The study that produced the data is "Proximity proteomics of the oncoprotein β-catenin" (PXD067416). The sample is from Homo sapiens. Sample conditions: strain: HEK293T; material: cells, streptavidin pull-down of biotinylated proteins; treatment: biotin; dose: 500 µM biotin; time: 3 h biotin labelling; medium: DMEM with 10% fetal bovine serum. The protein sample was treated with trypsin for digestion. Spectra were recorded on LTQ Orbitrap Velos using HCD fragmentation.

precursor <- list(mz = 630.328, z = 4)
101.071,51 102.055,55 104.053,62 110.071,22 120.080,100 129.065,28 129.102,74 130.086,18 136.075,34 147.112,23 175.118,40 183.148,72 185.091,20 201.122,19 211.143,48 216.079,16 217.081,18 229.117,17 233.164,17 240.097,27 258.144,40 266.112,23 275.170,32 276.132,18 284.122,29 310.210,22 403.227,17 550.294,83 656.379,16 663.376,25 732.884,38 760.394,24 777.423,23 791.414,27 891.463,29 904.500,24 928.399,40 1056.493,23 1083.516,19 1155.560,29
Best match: RLSNGKLVEEIEQMNNLFQQK (prob. 90%)
Explained intensity: 50% | From protein: Apoptosis-stimulating of p53 protein 2 (TP53BP2, Q13625) | Protein positions: 204-224 | Neutral mass: 2517.283 Da | Order not fixed by the main ion series: R1-K6, L7-M14
Peak identities: imm(Q) at 101.071, imm(E) at 102.055, imm(M) at 104.053, imm(F) at 120.080, y1-H2O at 129.102, y1-NH3 at 130.086, y1 at 147.112, y2-NH3 at 258.144, y2 at 275.170, y3 at 403.227, y4 at 550.294, b6 at 656.379, y5 at 663.376, y6-NH3 at 760.394, y6 at 777.423, y7 at 891.463